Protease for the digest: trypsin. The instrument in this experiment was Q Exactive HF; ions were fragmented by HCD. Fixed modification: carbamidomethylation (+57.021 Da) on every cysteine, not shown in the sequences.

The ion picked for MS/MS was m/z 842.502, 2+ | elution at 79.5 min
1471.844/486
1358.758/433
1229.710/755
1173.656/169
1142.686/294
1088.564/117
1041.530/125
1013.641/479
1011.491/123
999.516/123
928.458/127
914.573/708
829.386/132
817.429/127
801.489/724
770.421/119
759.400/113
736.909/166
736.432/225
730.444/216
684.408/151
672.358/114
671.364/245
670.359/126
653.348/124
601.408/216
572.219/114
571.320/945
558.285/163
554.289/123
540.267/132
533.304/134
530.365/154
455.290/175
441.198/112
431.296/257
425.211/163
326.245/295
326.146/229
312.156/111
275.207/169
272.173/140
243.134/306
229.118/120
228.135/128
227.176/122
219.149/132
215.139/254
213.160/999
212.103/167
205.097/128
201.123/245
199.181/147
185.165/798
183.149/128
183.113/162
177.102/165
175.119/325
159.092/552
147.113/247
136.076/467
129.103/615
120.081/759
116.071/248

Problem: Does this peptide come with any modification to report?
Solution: None.

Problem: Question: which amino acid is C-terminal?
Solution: That is lysine (K).

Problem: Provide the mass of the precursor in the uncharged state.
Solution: Neutral mass: 1682.989 Da; formula: (m/z − 1.00728) × 2.

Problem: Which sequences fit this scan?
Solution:
1) VILESEVIAEAVGVKK (prob. 0.99)

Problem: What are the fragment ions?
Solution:
- y_1-H2O, 129.103
- y_1, 147.113
- a_2, 185.165
- IL-CO internal, 199.181
- EV-CO internal, 201.123
- b_2, 213.160
- LE-CO internal, 215.139
- IL internal, 227.176
- AVG internal, 228.135
- EV internal, 229.118
- LE internal, 243.134
- y_2, 275.207
- b_3, 326.245
- y_4, 431.296
- b_4, 455.290
- y_5, 530.365
- y_6, 601.408
- b_6-H2O, 653.348
- b_6, 671.364
- y_7, 730.444
- y_14^2+, 736.432
- b_7, 770.421
- y_8, 801.489
- y_9, 914.573
- y_10, 1013.641
- y_11, 1142.686
- y_12, 1229.710
- y_13, 1358.758
- y_14, 1471.844

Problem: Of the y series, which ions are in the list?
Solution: y1, y2, y4, y5, y6, y7, y8, y9, y10, y11, y12, y13 and y14.

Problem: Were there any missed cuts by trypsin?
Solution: n = 1; after K15.